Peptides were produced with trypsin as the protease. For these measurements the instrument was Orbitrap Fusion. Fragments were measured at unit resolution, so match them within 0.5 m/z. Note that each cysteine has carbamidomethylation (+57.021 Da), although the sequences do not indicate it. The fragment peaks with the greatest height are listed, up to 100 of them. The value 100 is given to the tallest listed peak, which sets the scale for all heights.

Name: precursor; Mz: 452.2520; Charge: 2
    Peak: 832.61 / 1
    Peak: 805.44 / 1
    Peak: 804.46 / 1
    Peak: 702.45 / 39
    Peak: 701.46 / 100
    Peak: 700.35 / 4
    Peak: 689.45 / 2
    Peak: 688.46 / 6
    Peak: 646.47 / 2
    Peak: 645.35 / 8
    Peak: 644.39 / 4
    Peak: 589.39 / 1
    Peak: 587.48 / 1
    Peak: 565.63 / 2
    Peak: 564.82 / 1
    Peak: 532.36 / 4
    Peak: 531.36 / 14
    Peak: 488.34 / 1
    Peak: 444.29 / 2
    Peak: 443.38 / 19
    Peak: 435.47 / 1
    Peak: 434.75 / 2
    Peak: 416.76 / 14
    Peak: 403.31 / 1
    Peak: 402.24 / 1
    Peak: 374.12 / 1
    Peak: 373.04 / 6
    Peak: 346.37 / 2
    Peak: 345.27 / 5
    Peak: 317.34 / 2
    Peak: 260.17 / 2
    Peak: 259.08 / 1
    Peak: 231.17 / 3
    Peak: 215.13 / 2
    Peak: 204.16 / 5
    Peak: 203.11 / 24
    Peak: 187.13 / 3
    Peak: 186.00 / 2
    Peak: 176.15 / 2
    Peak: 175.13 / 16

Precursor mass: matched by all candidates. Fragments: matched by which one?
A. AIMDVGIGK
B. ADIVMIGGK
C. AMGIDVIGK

C = AMGIDVIGK. Matched b and y ions stand at 8 for A, 6 for B and 13 for C.

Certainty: 99%
Peak annotations: {"a2": 175.13, "y2-NH3": 187.13, "b2": 203.11, "y2": 204.16, "b3": 260.17, "a4": 345.27, "y8^2+": 416.76, "prec-H2O^2+": 443.38, "y5": 531.36, "y5 13C": 532.36, "y6": 644.39, "b7": 700.35, "y7": 701.46, "y7 13C": 702.45}